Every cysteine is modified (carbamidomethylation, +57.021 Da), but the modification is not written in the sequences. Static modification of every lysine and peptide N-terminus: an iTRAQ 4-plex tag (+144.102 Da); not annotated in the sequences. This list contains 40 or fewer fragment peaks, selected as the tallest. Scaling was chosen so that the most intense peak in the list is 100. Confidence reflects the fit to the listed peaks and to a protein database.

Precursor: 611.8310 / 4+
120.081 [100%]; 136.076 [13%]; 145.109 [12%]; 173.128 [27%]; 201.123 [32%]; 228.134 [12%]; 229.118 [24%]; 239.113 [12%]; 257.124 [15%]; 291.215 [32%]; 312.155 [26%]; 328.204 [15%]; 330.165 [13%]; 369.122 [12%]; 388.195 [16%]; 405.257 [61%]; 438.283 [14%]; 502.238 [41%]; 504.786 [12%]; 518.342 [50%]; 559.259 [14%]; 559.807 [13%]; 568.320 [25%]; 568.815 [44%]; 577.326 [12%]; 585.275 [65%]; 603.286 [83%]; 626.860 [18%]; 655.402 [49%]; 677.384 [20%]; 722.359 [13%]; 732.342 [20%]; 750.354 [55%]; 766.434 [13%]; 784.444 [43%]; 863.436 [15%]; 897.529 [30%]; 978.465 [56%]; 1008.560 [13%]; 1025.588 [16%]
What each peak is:
m/z 291.215: y(1) +K
m/z 405.257: y(2) +N
m/z 518.342: y(3) +L
m/z 655.402: y(4) +H
m/z 328.204: y(4)++
m/z 784.444: y(5) +E
m/z 897.529: y(6) +I
m/z 1025.588: y(7) +Q
m/z 577.326: y(8)++ +Q
m/z 626.860: y(9)++ +V
m/z 677.384: y(10)++ +T
m/z 388.195: b(2) +NE
m/z 502.238: b(3) +N
m/z 603.286: b(4) +T
m/z 750.354: b(5) +F
m/z 863.436: b(6) +L
m/z 978.465: b(7) +D
m/z 766.434: y(5)-H2O
m/z 1008.560: y(7)-NH3
m/z 504.786: y(7)-NH3++
m/z 568.320: y(8)-H2O++
m/z 568.815: y(8)-NH3++
m/z 585.275: b(4)-H2O
m/z 732.342: b(5)-H2O
m/z 722.359: a(5)
m/z 173.128: int TV-CO
m/z 201.123: int TV
m/z 228.134: int VQ
m/z 229.118: int LD
m/z 257.124: int QQ
m/z 312.155: int DLT-H2O
m/z 330.165: int DLT
m/z 120.081: immonium F
m/z 145.109: intact tag
Likeliest peptide: NENTFLDLTVQQIEHLNK (very strong)
Modified residues: only the fixed ones; Formula: C102[13C]6H174N28[15N]2O34; Calculated mass: 2443.2951 Da; Precursor mass error: -0.1 ppm; Matched intensity: 93%; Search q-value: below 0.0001; Species: Mus musculus; Stretches of unproven order: N1-E2

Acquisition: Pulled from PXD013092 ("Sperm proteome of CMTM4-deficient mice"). In terms of species, the sample is from Mus musculus. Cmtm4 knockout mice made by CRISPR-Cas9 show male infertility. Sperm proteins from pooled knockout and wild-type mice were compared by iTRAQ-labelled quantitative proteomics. Conditions of this sample: material: sperm; itraq mix: Cmtm4 knockout and wild type. Enzyme: trypsin. Mass spectrometer: Q Exactive.